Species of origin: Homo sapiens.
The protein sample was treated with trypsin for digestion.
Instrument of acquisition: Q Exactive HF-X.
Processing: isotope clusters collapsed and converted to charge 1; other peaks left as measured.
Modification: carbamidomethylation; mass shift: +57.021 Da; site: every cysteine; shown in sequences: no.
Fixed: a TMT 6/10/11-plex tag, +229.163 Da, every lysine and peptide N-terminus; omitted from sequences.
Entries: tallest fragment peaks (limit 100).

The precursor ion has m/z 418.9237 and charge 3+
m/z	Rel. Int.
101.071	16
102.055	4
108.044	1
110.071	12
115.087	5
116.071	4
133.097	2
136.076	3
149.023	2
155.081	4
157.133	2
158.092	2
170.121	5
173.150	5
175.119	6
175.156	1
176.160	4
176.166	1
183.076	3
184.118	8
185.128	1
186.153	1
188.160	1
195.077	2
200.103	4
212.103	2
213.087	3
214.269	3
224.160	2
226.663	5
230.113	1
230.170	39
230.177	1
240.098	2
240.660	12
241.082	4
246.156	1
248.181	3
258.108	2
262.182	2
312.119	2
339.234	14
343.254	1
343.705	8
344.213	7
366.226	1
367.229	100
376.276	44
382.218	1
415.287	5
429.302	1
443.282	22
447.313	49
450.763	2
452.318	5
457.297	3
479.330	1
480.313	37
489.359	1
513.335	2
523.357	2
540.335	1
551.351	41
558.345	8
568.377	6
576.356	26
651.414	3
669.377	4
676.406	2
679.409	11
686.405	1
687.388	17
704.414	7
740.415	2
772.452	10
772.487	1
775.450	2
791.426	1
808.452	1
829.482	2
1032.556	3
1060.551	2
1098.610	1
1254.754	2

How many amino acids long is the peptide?
It has 7 residues.

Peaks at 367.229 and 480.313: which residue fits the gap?
The gap comes to 113.084. The residue that fits is leucine or isoleucine (L/I), residue mass 113.084.

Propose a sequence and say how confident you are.
HLAQEAK, probability 0.98

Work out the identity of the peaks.
101.071 Q immonium; 102.055 E immonium; 110.071 H immonium; 157.133 internal-LA-CO; 184.118 b1^2; 185.128 internal-LA; 200.103 internal-AQ; 224.160 y2^2; 230.113 internal-QE-CO; 230.170 tag ion; 240.098 internal-QE-H2O; 240.660 b2^2; 258.108 internal-QE; 339.234 a1; 343.705 y4-H2O^2; 367.229 b1; 376.276 y1; 429.302 y2-H2O; 447.313 y2; 452.318 a2; 480.313 b2; 523.357 a3; 551.351 b3; 558.345 y3-H2O; 576.356 y3; 651.414 a4; 679.409 b4; 686.405 y4-H2O; 687.388 y4-NH3; 704.414 y4; 775.450 y5; 791.426 b5-NH3; 808.452 b5; 1254.754 prec